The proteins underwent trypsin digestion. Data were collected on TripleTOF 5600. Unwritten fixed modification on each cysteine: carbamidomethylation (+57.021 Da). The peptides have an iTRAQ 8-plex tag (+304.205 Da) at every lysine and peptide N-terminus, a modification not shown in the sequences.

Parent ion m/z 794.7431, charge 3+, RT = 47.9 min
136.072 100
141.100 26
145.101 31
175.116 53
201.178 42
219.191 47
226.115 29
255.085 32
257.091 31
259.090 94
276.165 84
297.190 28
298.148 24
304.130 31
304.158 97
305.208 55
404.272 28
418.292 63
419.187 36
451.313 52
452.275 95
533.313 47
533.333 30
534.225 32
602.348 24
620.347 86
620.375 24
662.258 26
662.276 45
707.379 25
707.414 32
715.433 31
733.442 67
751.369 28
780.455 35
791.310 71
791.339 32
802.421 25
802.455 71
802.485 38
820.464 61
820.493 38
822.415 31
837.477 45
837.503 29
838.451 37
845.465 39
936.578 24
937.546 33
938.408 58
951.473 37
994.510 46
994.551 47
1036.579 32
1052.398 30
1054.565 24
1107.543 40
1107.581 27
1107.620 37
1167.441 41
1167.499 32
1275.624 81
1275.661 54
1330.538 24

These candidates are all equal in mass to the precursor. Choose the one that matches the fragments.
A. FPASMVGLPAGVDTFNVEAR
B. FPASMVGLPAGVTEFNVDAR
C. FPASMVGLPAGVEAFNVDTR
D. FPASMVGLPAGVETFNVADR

Select C (FPASMVGLPAGVEAFNVDTR). b and y ions with a match: 9 for A, 9 for B, 12 for C and 10 for D.

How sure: secure
Fragment ions:
| m/z | ion |
|---|---|
| 175.116 | y1 |
| 276.165 | y2 |
| 452.275 | b1 |
| 620.375 | b3 |
| 707.414 | b4 |
| 751.369 | y6 |
| 822.415 | y7 |
| 838.451 | b5 |
| 994.551 | b7 |
| 1107.543 | y10 |
| 1107.620 | b8 |
| 1275.624 | y12 |